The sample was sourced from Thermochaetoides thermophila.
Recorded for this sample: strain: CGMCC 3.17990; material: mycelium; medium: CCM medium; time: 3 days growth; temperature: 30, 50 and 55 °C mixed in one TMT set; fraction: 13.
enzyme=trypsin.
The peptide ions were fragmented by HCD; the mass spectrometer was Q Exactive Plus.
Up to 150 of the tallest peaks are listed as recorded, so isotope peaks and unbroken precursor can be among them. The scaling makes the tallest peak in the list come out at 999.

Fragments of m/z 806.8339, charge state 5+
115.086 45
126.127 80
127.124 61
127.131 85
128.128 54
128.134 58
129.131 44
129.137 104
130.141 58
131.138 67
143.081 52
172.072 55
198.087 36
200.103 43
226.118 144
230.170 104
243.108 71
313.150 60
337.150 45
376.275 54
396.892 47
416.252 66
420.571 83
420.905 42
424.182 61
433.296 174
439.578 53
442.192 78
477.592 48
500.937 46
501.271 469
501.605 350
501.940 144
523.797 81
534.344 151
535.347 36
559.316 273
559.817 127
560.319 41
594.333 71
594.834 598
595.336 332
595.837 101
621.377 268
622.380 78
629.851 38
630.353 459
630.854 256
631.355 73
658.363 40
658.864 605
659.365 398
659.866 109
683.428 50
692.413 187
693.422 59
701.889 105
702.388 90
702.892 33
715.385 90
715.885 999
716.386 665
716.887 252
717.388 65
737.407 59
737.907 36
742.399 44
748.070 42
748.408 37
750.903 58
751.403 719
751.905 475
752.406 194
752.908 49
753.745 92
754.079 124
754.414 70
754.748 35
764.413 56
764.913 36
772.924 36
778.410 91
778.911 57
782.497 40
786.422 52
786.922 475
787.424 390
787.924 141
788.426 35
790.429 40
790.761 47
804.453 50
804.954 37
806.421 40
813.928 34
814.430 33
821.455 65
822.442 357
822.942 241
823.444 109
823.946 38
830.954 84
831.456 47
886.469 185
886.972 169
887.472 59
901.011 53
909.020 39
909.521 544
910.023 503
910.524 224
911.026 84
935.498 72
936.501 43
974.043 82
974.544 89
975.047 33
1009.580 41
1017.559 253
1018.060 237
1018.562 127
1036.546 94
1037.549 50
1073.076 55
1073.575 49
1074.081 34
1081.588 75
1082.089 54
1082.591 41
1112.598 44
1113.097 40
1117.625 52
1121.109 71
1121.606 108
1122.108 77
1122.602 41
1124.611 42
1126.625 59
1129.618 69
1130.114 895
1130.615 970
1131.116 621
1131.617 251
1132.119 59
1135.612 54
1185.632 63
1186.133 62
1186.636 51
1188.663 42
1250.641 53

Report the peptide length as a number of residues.
It contains 32 residues.

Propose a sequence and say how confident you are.
(+229.16)-K(+229.16)EDSGAAAAGNAAAQPQSEPLK(+229.16)DVTNEASTGK(+229.16)
Match confidence: very strong
Could also be: n/a

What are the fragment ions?
- int AA-CO, 115.09
- reporter ion, 126.13
- reporter ion, 127.12
- reporter ion, 127.13
- reporter ion, 128.13
- reporter ion, 128.13
- reporter ion, 129.13
- reporter ion, 129.14
- reporter ion, 130.14
- reporter ion, 131.14
- int AA, 143.08
- int GN, 172.07
- int AQ, 200.10
- int QP, 226.12
- tag ion, 230.17
- int AGN, 243.11
- int PQS, 313.15
- y1, 376.28
- b3^2, 416.25
- y2, 433.30
- int PQSE, 442.19
- b6^2, 523.80
- y3, 534.34
- y3 M+1, 535.35
- b7^2, 559.32
- b7^2 M+1, 559.82
- b7^2 M+2, 560.32
- b8^2, 594.83
- b8^2 M+1, 595.34
- b8^2 M+2, 595.84
- y4, 621.38
- y4 M+1, 622.38
- b9^2, 630.35
- b9^2 M+1, 630.85
- b9^2 M+2, 631.36
- b10^2, 658.86
- b10^2 M+1, 659.37
- b10^2 M+2, 659.87
- int PLK(+229.16)D, 683.43
- y5, 692.41
- y5 M+1, 693.42
- b11^2, 715.89
- b11^2 M+1, 716.39
- b11^2 M+2, 716.89
- b11^2 M+3, 717.39
- b12-H2O^2, 742.40
- b12^2, 751.40
- b12^2 M+1, 751.91
- b12^2 M+2, 752.41
- b12^2 M+3, 752.91
- y17^3, 753.75
- y17^3 M+1, 754.08
- y17^3 M+2, 754.41
- y17^3 M+3, 754.75
- b13-NH3^2, 778.41
- b13-NH3^2 M+1, 778.91
- int PLK(+229.16)DV, 782.50
- b13^2, 786.92
- b13^2 M+1, 787.42
- b13^2 M+2, 787.92
- b13^2 M+3, 788.43
- y11^2, 804.45
- y11^2 M+1, 804.95
- b14-NH3^2, 813.93
- b14-NH3^2 M+1, 814.43
- y6, 821.46
- b14^2, 822.44
- b14^2 M+1, 822.94
- b14^2 M+2, 823.44
- b14^2 M+3, 823.95
- b15^2, 886.47
- b15^2 M+1, 886.97
- b15^2 M+2, 887.47
- y13-NH3^2, 901.01
- y13^2, 909.52
- y13^2 M+1, 910.02
- y13^2 M+2, 910.52
- y13^2 M+3, 911.03
- y7, 935.50
- y7 M+1, 936.50
- y14^2, 974.04
- y14^2 M+1, 974.54
- y14^2 M+2, 975.05
- y15^2, 1017.56
- y15^2 M+1, 1018.06
- y15^2 M+2, 1018.56
- y8, 1036.55
- y8 M+1, 1037.55
- y16-NH3^2, 1073.08
- y16-NH3^2 M+1, 1073.58
- y16-NH3^2 M+2, 1074.08
- y16^2, 1081.59
- y16^2 M+1, 1082.09
- y16^2 M+2, 1082.59
- b7, 1117.63
- y17-H2O^2, 1121.11
- y17-NH3^2, 1121.61
- y17-NH3^2 M+1, 1122.11
- y17-NH3^2 M+2, 1122.60
- y17^2, 1130.11
- y17^2 M+1, 1130.62
- y17^2 M+2, 1131.12
- y17^2 M+3, 1131.62
- y9, 1135.61
- y18-NH3^2, 1185.63
- y18-NH3^2 M+1, 1186.13
- y18-NH3^2 M+2, 1186.64
- b8, 1188.66
- y10, 1250.64

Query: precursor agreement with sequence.
Theoretical m/z 806.8358; mass error -2.4 ppm.

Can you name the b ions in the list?
b3, b6, b7, b8, b9, b10, b11, b12, b13, b14 and b15.

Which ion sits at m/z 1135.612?
You are looking at y9 at m/z 1135.612, which corresponds to the last 9 residues (VTNEASTGK), charge 1+.